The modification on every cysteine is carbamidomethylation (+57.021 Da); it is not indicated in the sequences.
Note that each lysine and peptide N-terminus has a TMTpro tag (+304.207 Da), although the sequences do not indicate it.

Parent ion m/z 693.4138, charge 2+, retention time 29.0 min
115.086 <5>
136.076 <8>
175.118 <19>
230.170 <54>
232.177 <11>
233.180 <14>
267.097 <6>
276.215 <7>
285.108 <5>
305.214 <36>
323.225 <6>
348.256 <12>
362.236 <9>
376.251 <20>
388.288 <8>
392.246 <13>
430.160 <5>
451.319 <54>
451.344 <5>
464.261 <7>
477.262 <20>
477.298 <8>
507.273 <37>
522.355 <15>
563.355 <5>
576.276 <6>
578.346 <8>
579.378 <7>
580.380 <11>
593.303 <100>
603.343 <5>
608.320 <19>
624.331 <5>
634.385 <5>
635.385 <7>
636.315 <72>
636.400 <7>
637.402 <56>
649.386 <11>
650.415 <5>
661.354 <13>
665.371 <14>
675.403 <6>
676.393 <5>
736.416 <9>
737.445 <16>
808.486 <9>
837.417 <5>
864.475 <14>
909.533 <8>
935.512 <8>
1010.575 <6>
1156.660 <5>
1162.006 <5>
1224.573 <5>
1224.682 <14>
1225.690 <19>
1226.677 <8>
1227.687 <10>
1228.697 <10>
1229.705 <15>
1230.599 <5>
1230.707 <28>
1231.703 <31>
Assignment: ATTASQAK [0.99]
Mods: only the fixed ones; Formula: C47[13C]14H106N12[15N]4O19; Monoisotopic mass: 1384.8171 Da; Precursor error: -2.9 ppm; Intensity explained: 24%; Source protein: Serpin H1 (SERPINH1, P50454); Order not fixed by the main ion series: none
Explained peaks:
115.086 <5> (none)
136.076 <8> (none)
175.118 <19> (none)
230.170 <54> (none)
232.177 <11> (none)
233.180 <14> (none)
267.097 <6> (none)
276.215 <7> (none)
285.108 <5> (none)
305.214 <36> (tag ion)
323.225 <6> (none)
348.256 <12> (a1)
362.236 <9> (none)
376.251 <20> (b1)
388.288 <8> (none)
392.246 <13> (none)
430.160 <5> (none)
451.319 <54> (y1)
451.344 <5> (none)
464.261 <7> (none)
477.262 <20> (none)
477.298 <8> (b2)
507.273 <37> (none)
522.355 <15> (y2)
563.355 <5> (none)
576.276 <6> (none)
578.346 <8> (b3)
579.378 <7> (none)
580.380 <11> (none)
593.303 <100> (none)
603.343 <5> (none)
608.320 <19> (none)
624.331 <5> (none)
634.385 <5> (none)
635.385 <7> (none)
636.315 <72> (none)
636.400 <7> (none)
637.402 <56> (none)
649.386 <11> (b4)
650.415 <5> (y3)
661.354 <13> (none)
665.371 <14> (none)
675.403 <6> (none)
676.393 <5> (none)
736.416 <9> (b5)
737.445 <16> (y4)
808.486 <9> (y5)
837.417 <5> (none)
864.475 <14> (b6)
909.533 <8> (y6)
935.512 <8> (b7)
1010.575 <6> (y7)
1156.660 <5> (none)
1162.006 <5> (none)
1224.573 <5> (none)
1224.682 <14> (none)
1225.690 <19> (none)
1226.677 <8> (none)
1227.687 <10> (none)
1228.697 <10> (none)
1229.705 <15> (none)
1230.599 <5> (none)
1230.707 <28> (none)
1231.703 <31> (none)

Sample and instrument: The biological source of the sample is Homo sapiens. The peptides come from proteins digested with trypsin. MS/MS on Orbitrap Exploris 480, fragmentation by HCD.